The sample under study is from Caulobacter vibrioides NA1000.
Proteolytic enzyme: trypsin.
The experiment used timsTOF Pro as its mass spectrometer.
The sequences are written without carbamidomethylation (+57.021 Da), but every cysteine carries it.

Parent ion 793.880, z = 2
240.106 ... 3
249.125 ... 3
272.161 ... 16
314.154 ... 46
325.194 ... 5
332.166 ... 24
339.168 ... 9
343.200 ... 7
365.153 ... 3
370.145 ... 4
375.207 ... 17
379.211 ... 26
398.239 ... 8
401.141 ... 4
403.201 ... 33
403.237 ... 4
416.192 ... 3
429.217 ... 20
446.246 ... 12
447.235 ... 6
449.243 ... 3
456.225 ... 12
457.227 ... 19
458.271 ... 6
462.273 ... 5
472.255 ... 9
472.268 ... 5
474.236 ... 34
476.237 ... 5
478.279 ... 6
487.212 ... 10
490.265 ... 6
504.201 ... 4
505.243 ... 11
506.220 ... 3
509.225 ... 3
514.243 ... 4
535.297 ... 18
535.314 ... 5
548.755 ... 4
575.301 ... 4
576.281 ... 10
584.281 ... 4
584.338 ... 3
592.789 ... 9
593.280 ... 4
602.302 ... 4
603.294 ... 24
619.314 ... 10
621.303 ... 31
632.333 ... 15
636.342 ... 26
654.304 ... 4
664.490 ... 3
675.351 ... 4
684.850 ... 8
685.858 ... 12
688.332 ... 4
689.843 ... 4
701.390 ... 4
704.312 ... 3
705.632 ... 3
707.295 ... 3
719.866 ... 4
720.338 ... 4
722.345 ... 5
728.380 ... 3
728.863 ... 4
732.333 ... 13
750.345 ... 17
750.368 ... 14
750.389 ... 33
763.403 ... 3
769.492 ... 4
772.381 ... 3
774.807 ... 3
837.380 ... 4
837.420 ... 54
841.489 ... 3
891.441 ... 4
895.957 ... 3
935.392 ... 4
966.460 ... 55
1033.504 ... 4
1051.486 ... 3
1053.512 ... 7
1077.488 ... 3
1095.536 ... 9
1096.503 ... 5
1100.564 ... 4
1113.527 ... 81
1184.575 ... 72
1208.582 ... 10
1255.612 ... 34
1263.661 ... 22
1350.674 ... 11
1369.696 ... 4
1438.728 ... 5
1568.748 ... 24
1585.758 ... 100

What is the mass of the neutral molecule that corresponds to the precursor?
Neutral mass = 2 × (m/z − 1.00728) = 1585.745 Da.

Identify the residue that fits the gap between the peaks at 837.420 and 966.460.
A gap of 129.040 fits glutamine (Q) with deamidation, residue mass 129.043.

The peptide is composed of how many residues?
Peptide length = 15 residues.

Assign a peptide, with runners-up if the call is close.
MSLAAFQ(deam)SNTGVGFR (confidence 99%)

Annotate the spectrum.
1113.53,y10
1184.58,y11
966.46,y9
837.42,y8
314.15,b3-H2O
1255.61,y12
474.24,b5
750.39,y7
403.20,b4
621.30,b6
636.34,y6
379.21,y3
603.29,b6-H2O
332.17,b3
535.30,y5
375.21,a4
750.35,b7
272.16,internal SLA
732.33,b7-H2O
446.25,a5
456.23,b5-H2O
1350.67,y13-H2O
619.31,y6-NH3
1208.58,b12
592.79,y11^2
1095.54,y10-H2O
684.85,y13^2
343.20,internal SLAA
478.28,y4
1096.50,y10-NH3
584.28,y11-NH3^2
837.38,b8
403.24,internal LAAF
548.76,y10-NH3^2

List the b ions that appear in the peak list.
b3, b4, b5, b6, b7, b8 and b12.

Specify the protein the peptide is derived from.
TonB-dependent receptor (CCNA_00210, A0A0H3C4Q2), residues 261 to 275.